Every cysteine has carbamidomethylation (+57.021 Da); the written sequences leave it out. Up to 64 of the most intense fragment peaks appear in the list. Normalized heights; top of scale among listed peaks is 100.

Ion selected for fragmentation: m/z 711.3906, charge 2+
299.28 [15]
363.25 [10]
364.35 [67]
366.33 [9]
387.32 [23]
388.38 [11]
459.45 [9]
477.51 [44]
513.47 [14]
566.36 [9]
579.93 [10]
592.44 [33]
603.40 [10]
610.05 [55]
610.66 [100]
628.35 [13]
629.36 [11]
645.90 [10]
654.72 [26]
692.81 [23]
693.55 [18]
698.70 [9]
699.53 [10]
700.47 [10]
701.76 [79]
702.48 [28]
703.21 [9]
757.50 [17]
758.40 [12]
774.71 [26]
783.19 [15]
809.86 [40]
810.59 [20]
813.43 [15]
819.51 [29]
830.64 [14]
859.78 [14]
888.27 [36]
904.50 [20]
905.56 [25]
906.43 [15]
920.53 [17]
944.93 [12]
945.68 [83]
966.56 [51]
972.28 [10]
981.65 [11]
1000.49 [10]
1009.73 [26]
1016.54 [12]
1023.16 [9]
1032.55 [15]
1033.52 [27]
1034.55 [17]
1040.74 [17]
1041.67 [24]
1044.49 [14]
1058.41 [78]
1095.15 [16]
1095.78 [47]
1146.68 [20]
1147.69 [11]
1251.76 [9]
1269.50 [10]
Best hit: LGGVEFNIDLPNK(+6)
Certainty: 0.99
Could also be: none
Formula: C58[13C]6H102N16O20; Calculated mass: 1420.7658 Da; Error: +0.6 ppm; Intensity explained: 39%; Backbone bonds with an ion: 6 of 12; Protein match: Copper transport protein ATOX1 (Atox1, O08997); Residues: 26-38
Peak assignments: 299.28: a(4), 364.35: y(3), 459.45: y(4)-H2O, 477.51: y(4), 592.44: y(5), 603.40: b(6), 699.53: b(7)-H2O, 700.47: b(7)-NH3, 702.48: precursor-H2O²⁺, 813.43: b(8)-NH3, 819.51: y(7), 830.64: b(8), 945.68: b(9), 966.56: y(8), 1040.74: b(10)-H2O, 1041.67: b(10)-NH3, 1058.41: b(10), 1095.78: y(9), 1251.76: y(11) or b(12)-H2O

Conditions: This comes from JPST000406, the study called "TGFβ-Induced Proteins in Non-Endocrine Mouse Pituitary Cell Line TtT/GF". Sample species: Mus musculus. Experimental condition: strain: TtT/GF; material: cultured cells; silac mix: vehicle (light) and SB431542 TGFβ receptor I inhibitor (heavy); fraction: fraction 3. Digestion enzyme: trypsin. MS/MS acquired on LTQ Orbitrap. Fragment m/z values are accurate only to about 0.5.